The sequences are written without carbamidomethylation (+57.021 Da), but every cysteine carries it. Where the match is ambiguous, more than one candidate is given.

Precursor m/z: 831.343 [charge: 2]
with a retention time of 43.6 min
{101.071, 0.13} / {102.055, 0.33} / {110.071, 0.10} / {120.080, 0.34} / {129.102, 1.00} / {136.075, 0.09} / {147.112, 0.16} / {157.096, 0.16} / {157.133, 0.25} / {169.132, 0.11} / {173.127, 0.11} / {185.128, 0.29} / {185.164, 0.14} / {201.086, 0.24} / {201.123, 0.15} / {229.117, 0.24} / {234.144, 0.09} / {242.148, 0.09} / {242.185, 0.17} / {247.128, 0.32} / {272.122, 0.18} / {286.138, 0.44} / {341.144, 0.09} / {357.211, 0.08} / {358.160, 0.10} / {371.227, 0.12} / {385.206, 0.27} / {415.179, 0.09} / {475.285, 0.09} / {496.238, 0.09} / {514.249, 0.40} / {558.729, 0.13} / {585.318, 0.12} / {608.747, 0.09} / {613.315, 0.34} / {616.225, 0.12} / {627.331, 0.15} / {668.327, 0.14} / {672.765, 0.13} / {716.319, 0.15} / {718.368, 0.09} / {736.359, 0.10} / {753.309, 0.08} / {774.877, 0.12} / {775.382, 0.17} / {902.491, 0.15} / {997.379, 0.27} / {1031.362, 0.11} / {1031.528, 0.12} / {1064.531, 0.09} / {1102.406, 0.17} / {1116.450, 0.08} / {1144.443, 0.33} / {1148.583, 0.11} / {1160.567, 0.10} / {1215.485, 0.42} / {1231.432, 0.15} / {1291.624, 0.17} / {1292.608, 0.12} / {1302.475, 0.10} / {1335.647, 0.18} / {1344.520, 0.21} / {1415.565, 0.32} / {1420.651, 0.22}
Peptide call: ISEGDHNEDFAEALD
Probability: 99%
Modified residues: none
Molecular formula: C69H100N18O30
Theoretical neutral mass: 1660.6853 Da
Termini: one end was not made by the enzyme
Fragment assignments: 247.128 y2 | 201.123 b2 | 753.309 b7 | 997.379 b9 | 1144.443 b10 | 1215.485 b11 | 1344.520 b12 | 672.765 b12++ | 1415.565 b13 | 229.117 y2-H2O | 173.127 a2 | 1116.450 a10 | 272.122 internal AEA | 385.206 internal AEAL | 102.055 Imm-E | 110.071 Imm-H | 120.080 Imm-F

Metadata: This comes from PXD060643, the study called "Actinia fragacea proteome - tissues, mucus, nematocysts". Sample from Actinia fragacea. Enzyme: trypsin. Measured on Q Exactive HF (HCD).